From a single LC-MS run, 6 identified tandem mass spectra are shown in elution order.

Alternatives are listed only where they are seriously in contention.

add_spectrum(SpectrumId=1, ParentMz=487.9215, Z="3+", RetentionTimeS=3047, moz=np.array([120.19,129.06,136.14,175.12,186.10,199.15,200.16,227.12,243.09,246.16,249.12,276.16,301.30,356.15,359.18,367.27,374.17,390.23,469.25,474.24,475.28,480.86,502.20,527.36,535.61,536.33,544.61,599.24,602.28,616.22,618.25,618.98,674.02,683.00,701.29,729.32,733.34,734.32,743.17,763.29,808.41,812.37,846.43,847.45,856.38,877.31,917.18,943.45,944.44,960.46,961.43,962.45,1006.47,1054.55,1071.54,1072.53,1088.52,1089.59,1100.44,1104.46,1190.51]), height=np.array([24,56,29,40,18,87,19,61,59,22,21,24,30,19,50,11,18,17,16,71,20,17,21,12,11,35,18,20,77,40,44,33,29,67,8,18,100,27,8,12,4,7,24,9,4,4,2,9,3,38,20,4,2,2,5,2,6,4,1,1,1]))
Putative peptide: TSANQVQNIIM[+15.9949]AR
Confidence in the match: 98%
Mods: oxidation on M11 | Source protein: Dynein axonemal heavy chain 12 (Dnah12, Q3V0Q1) | Residues: 1920-1932 | Species: Mus musculus | Order not shown by the fragments: T1-N4, N8-M11
What each peak is: 175.12 = y(1), 246.16 = y(2), 301.30 = b(6)^2, 356.15 = b(4)-H2O or b(7)-H2O^2, 367.27 = y(6)^2, 374.17 = b(4), 474.24 = a(5), 480.86 = y(8)^2, 502.20 = b(5), 544.61 = y(9)^2, 602.28 = y(10)^2 or y(5)-NH3, 701.29 = a(7), 729.32 = b(7), 733.34 = y(6), 734.32 = y(6) 13C, 943.45 = y(8)-NH3, 944.44 = y(8)-NH3 13C, 960.46 = y(8), 961.43 = y(8) 13C, 1071.54 = y(9)-NH3, 1072.53 = y(9)-NH3 13C, 1088.52 = y(9), 1089.59 = y(9) 13C

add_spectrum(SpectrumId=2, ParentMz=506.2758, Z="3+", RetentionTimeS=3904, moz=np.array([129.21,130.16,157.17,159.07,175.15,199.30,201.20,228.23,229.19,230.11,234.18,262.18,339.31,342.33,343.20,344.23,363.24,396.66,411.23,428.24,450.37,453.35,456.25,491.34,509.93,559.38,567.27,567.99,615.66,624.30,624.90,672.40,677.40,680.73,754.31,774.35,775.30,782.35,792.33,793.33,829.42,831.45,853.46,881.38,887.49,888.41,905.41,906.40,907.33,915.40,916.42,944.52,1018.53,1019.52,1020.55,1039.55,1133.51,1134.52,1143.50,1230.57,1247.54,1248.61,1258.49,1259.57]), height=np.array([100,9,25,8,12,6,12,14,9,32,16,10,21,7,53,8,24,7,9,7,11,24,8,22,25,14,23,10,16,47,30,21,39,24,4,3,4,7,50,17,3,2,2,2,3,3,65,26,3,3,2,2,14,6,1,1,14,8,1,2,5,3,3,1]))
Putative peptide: GVINDILDWKTSR
Confidence in the match: 99%
Mods: none | Source protein: Acetyl-CoA carboxylase 1 (Acaca, Q5SWU9) | Residues: 2199-2211 | Species: Mus musculus | Order not shown by the fragments: G1-V2
What each peak is: 129.21 = a(2), 157.17 = b(2), 159.07 = imm(W), 175.15 = y(1), 262.18 = y(2), 339.31 = y(5)^2, 363.24 = y(3), 396.66 = y(6)^2, 453.35 = y(7)^2, 491.34 = y(4), 509.93 = y(8)^2, 567.27 = y(9)^2, 624.30 = y(10)^2, 677.40 = y(5), 680.73 = y(11)^2, 774.35 = y(6)-H2O, 775.30 = y(6)-NH3, 792.33 = y(6), 793.33 = y(6) 13C, 887.49 = y(7)-H2O, 888.41 = y(7)-NH3, 905.41 = y(7), 906.40 = y(7) 13C, 1018.53 = y(8), 1019.52 = y(8) 13C, 1133.51 = y(9), 1134.52 = y(9) 13C, 1247.54 = y(10), 1248.61 = y(10) 13C

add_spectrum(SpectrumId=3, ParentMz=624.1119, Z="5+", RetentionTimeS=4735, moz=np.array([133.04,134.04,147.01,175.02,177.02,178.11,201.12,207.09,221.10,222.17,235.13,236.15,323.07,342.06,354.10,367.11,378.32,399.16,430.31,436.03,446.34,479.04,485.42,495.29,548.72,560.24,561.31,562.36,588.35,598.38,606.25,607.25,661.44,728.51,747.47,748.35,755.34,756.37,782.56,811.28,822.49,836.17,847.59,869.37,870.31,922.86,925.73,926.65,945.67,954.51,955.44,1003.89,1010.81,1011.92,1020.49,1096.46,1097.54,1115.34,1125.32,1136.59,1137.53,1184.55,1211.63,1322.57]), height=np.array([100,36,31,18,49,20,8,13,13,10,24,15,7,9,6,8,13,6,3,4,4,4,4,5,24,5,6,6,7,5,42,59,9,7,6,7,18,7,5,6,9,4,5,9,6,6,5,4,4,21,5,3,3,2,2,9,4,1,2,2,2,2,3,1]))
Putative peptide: IGLAEEIRHM[+15.9949]FHVAWVDPEDPYKGYK
Confidence in the match: 90%
Mods: oxidation on M10 | Source protein: Acetyl-CoA carboxylase 1 (Acaca, Q5SWU9) | Residues: 1723-1748 | Species: Mus musculus | Order not shown by the fragments: I1-V16, P18-D20, P21-Y22, G24-Y25
What each peak is: 147.01 = y(1), 367.11 = y(3), 378.32 = y(6)^2, 495.29 = y(4), 548.72 = y(9)^2, 606.25 = y(10)^2, 755.34 = y(6), 756.37 = y(6) 13C, 1096.46 = y(9), 1097.54 = y(9) 13C, 1211.63 = y(10)

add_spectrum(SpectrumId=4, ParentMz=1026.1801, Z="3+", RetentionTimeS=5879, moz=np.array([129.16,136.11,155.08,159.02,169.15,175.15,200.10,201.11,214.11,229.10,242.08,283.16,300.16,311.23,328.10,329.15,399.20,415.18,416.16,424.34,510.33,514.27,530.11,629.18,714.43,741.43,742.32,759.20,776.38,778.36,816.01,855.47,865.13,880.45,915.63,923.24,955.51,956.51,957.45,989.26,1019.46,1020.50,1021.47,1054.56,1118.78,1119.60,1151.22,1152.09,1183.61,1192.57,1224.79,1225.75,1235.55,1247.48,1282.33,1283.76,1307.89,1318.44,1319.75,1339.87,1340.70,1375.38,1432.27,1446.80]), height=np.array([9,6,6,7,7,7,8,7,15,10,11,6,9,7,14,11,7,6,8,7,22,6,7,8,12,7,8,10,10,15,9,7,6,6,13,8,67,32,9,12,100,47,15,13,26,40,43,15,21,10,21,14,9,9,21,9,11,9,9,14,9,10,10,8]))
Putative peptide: VNNADDFPNLFRQVQAEVPGSPIFVM[+15.9949]R
Confidence in the match: 99%
Mods: oxidation on M26 | Source protein: Acetyl-CoA carboxylase 1 (Acaca, Q5SWU9) | Residues: 323-349 | Species: Mus musculus | Order not shown by the fragments: V1-N2, P8-L10, R12-V14, Q15-V18, P19-S21, P22-M26
What each peak is: 175.15 = y(1), 200.10 = b(4)^2, 214.11 = b(2), 300.16 = a(3), 311.23 = b(3)-NH3, 328.10 = b(3), 399.20 = b(4), 510.33 = y(9)^2, 514.27 = b(5), 629.18 = b(6), 759.20 = b(7)-NH3, 776.38 = b(7), 778.36 = y(6), 816.01 = b(14)^2, 915.63 = y(16)^2 or b(16)^2, 955.51 = y(25)^3, 989.26 = y(17)^2, 1019.46 = y(9), 1020.50 = y(9) 13C, 1151.22 = y(20)^2, 1224.79 = y(21)^2, 1247.48 = b(11), 1282.33 = y(22)^2, 1319.75 = b(24)-H2O^2, 1339.87 = y(23)^2, 1375.38 = y(24)^2, 1432.27 = y(25)^2, 1446.80 = y(13)

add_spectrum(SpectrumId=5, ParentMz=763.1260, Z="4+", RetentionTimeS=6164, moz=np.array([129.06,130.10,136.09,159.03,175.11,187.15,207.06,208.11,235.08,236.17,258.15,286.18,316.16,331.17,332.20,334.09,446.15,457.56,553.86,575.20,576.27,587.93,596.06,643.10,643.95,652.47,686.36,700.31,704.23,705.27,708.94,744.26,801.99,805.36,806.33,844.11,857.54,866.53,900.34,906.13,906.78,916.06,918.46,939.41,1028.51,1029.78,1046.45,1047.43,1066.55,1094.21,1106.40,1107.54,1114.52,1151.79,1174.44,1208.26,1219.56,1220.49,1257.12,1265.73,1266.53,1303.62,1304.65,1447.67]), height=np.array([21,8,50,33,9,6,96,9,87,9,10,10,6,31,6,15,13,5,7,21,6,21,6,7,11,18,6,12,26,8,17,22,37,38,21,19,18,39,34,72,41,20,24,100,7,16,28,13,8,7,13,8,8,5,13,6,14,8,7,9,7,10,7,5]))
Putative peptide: AYVWDNNKDLVEWLEKQLTEEDGVR
Confidence in the match: 99%
Mods: none | Source protein: Acetyl-CoA carboxylase 1 (Acaca, Q5SWU9) | Residues: 2260-2284 | Species: Mus musculus | Order not shown by the fragments: A1-Y2, K8-D9, G23-V24
What each peak is: 136.09 = imm(Y), 159.03 = imm(W), 175.11 = y(1), 207.06 = a(2), 235.08 = b(2), 316.16 = b(3)-H2O, 331.17 = y(3), 334.09 = b(3), 446.15 = y(4), 553.86 = b(9)^2, 575.20 = y(5), 576.27 = y(5) 13C, 587.93 = y(10)^2, 652.47 = y(11)^2, 686.36 = y(6)-H2O, 700.31 = y(12)-NH3^2 or y(12)-H2O^2, 704.23 = y(6), 705.27 = y(6) 13C, 708.94 = y(12)^2, 801.99 = y(13)^2, 805.36 = y(7), 806.33 = y(7) 13C, 844.11 = y(21)^3, 857.54 = y(14)-H2O^2, 866.53 = y(14)^2, 906.13 = y(22)^3, 916.06 = y(15)^2, 918.46 = y(8), 939.41 = y(23)^3, 1028.51 = y(9)-H2O, 1046.45 = y(9), 1047.43 = y(9) 13C, 1066.55 = b(17)^2, 1094.21 = y(18)^2, 1106.40 = b(9), 1107.54 = b(9) 13C, 1114.52 = b(18)-NH3^2 or b(18)-H2O^2, 1174.44 = y(10), 1208.26 = y(20)^2, 1219.56 = b(10), 1220.49 = b(10) 13C, 1265.73 = y(21)^2, 1303.62 = y(11), 1304.65 = y(11) 13C, 1447.67 = b(12)

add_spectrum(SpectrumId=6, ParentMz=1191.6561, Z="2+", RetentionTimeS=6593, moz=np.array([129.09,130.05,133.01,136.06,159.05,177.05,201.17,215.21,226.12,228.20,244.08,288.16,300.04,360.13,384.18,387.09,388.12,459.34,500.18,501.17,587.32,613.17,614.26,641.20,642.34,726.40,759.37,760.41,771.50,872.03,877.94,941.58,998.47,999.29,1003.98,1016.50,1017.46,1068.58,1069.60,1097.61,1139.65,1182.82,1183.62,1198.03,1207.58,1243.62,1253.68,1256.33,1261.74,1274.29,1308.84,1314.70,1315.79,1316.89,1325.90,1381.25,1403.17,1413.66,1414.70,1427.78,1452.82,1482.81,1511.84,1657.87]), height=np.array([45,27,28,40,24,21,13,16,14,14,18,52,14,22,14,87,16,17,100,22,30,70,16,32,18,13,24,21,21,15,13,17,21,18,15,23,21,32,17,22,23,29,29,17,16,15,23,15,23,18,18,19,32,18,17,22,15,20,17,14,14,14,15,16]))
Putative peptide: QALAQTNLDLAAATEKLEAVRR
Confidence in the match: 90%
Mods: none | Source protein: Dynein axonemal heavy chain 11 (Dnah11, E9Q7N9) | Residues: 3290-3311 | Species: Mus musculus | Order not shown by the fragments: Q1-A4, Q5-T6, N7-D9, A12-E15, K16-E18, A19-R22
What each peak is: 384.18 = b(4), 613.17 = b(6), 614.26 = b(6) 13C, 726.40 = y(6)-NH3, 941.58 = b(18)^2, 1068.58 = b(10), 1069.60 = b(10) 13C, 1139.65 = b(11), 1182.82 = precursor-H2O^2, 1243.62 = y(11), 1314.70 = y(12), 1427.78 = y(13), 1511.84 = b(15)

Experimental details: The sample originates from Mus musculus. Sample details: strain: Swiss; material: embryonic cerebral cortex lysate; time: embryonic day 13.5; extract: Strep-Tactin pull-down, on-bead tryptic digest. Digestion enzyme: trypsin. Instrument = Orbitrap Fusion; fragmentation = HCD. The fragment scans are low resolution (about ±0.5 m/z).